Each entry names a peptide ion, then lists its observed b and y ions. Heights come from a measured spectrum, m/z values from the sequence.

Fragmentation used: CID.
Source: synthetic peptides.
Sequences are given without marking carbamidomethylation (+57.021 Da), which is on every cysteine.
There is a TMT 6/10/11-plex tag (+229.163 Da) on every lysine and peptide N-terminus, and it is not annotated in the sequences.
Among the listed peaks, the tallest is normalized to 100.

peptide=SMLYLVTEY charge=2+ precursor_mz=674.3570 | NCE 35
#1 311.124 [7%] [y2]
#2 412.171 [45%] [y3]
#3 448.243 [7%] [b2]
#4 511.240 [17%] [y4]
#5 561.327 [66%] [b3]
#6 624.324 [21%] [y5]
#7 724.390 [7%] [b4]
#8 787.387 [3%] [y6]
#9 837.474 [24%] [b5]
#10 936.543 [100%] [b6]
#11 1037.590 [24%] [b7]
#12 1166.633 [10%] [b8]

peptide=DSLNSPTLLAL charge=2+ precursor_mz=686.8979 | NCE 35
#1 316.223 [17%] [y3]
#2 530.355 [17%] [y5]
#3 545.313 [33%] [b3]
#4 627.408 [33%] [y6]
#5 659.356 [100%] [b4]
#6 746.388 [67%] [b5]
#7 944.489 [17%] [b7]
#8 1057.573 [100%] [b8]
#9 1170.657 [33%] [b9]

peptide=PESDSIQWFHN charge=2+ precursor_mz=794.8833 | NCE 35
#1 270.120 [18%] [y2]
#2 417.188 [10%] [y3]
#3 456.266 [7%] [b2]
#4 543.298 [12%] [b3]
#5 603.267 [17%] [y4]
#6 658.325 [32%] [b4]
#7 728.857 [100%] [b10++]
#8 731.326 [11%] [y5]
#9 745.357 [24%] [b5]
#10 844.410 [9%] [y6]
#11 858.441 [17%] [b6]
#12 931.442 [13%] [y7]
#13 986.499 [72%] [b7]
#14 1046.469 [10%] [y8]
#15 1133.501 [4%] [y9]
#16 1172.578 [41%] [b8]
#17 1319.647 [70%] [b9]

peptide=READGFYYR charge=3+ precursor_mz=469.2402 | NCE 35
#1 175.119 [5%] [y1]
#2 193.639 [2%] [b1++]
#3 258.161 [3%] [b2++]
#4 293.679 [3%] [b3++]
#5 338.182 [3%] [y2]
#6 351.193 [100%] [b4++]
#7 379.703 [2%] [b5++]
#8 453.238 [4%] [b6++]
#9 501.246 [10%] [y3]
#10 534.769 [21%] [b7++]
#11 616.301 [15%] [b8++]
#12 648.314 [3%] [y4]
#13 705.336 [35%] [y5]
#14 820.362 [1%] [y6]
#15 1068.531 [1%] [b7]

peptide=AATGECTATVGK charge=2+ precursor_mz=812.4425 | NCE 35
#1 301.207 [17%] [b1]
#2 372.244 [21%] [b2]
#3 376.276 [28%] [y1]
#4 403.253 [7%] [y6++]
#5 433.297 [62%] [y2]
#6 473.292 [24%] [b3]
#7 483.268 [7%] [y7++]
#8 530.314 [14%] [b4]
#9 532.366 [24%] [y3]
#10 547.789 [7%] [y8++]
#11 576.300 [10%] [y9++]
#12 626.824 [3%] [y10++]
#13 633.413 [34%] [y4]
#14 659.356 [38%] [b5]
#15 662.342 [10%] [y11++]
#16 704.450 [100%] [y5]
#17 805.498 [21%] [y6]
#18 819.387 [7%] [b6]
#19 920.435 [41%] [b7]
#20 965.529 [38%] [y7]
#21 991.472 [34%] [b8]
#22 1092.519 [24%] [b9]
#23 1094.571 [10%] [y8]
#24 1151.593 [24%] [y9]
#25 1191.588 [28%] [b10]
#26 1248.609 [14%] [b11]
#27 1252.641 [24%] [y10]
#28 1323.678 [24%] [y11]

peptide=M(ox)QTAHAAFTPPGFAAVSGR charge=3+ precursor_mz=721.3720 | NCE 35
#1 319.172 [1%] [y3]
#2 377.206 [2%] [b1]
#3 407.708 [31%] [b5++]
#4 418.241 [2%] [y4]
#5 431.233 [6%] [y9++]
#6 443.226 [30%] [b6++]
#7 478.745 [58%] [b7++]
#8 479.759 [53%] [y10++]
#9 489.278 [3%] [y5]
#10 505.264 [2%] [b2]
#11 530.283 [12%] [y11++]
#12 552.279 [23%] [b8++]
#13 560.315 [4%] [y6]
#14 602.803 [22%] [b9++]
#15 603.817 [24%] [y12++]
#16 606.312 [3%] [b3]
#17 639.336 [2%] [y13++]
#18 651.329 [6%] [b10++]
#19 674.854 [4%] [y14++]
#20 677.349 [17%] [b4]
#21 699.856 [67%] [b11++]
#22 707.383 [16%] [y7]
#23 728.366 [1%] [b12++]
#24 743.383 [3%] [y15++]
#25 764.405 [7%] [y8]
#26 778.902 [2%] [y16++]
#27 801.900 [3%] [b13++]
#28 814.408 [8%] [b5]
#29 829.426 [2%] [y17++]
#30 837.419 [3%] [b14++]
#31 861.458 [22%] [y9]
#32 872.938 [3%] [b15++]
#33 885.445 [3%] [b6]
#34 893.455 [2%] [y18++]
#35 922.472 [3%] [b16++]
#36 956.482 [3%] [b7]
#37 958.510 [100%] [y10]
#38 965.988 [1%] [b17++]
#39 994.499 [3%] [b18++]
#40 1059.558 [20%] [y11]
#41 1103.551 [2%] [b8]
#42 1204.598 [9%] [b9]
#43 1206.627 [13%] [y12]
#44 1277.664 [6%] [y13]
#45 1348.701 [2%] [y14]